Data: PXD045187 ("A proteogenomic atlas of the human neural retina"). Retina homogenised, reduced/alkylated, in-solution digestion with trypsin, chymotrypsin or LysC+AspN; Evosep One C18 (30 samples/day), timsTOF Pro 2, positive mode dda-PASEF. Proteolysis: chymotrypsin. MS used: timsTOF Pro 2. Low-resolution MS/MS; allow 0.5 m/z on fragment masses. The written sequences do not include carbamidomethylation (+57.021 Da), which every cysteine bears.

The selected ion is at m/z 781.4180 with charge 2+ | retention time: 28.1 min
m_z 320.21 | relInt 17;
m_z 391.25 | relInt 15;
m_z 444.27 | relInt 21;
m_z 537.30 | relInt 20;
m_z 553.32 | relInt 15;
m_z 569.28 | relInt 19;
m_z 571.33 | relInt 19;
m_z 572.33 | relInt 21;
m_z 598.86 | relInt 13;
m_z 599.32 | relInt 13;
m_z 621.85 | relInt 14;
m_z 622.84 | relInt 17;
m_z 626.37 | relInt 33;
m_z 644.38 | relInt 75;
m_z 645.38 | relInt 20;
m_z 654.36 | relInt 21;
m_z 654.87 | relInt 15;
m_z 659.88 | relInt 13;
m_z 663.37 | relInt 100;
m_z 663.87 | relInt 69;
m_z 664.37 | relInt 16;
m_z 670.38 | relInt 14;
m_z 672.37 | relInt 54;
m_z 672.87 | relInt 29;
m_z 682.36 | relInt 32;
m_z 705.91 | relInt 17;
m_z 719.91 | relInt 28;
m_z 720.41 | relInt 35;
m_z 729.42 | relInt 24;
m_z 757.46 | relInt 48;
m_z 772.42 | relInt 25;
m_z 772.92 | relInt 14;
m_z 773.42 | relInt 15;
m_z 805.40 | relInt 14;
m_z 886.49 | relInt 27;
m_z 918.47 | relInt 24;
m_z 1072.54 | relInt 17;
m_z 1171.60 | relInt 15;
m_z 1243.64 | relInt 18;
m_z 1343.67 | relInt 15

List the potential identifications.
TKDVTVIEGEVATIS
Posterior probability: 99%
Alternatives: none

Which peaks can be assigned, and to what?
| m/z | ion |
|---|---|
| 644.38 | b_6 |
| 672.37 | b_13++ |
| 757.46 | b_7 |
| 626.37 | b_6-H2O |
| 886.49 | b_8 |
| 772.42 | prec-H2O++ |
| 918.47 | y_9 |
| 444.27 | b_4 |
| 645.38 | b_6 isotope |
| 1072.54 | b_10 |
| 320.21 | y_3 |
| 1171.60 | b_11 |
| 1343.67 | b_13 |
| 391.25 | y_4 |
| 805.40 | y_8 |
| 621.85 | b_12++ |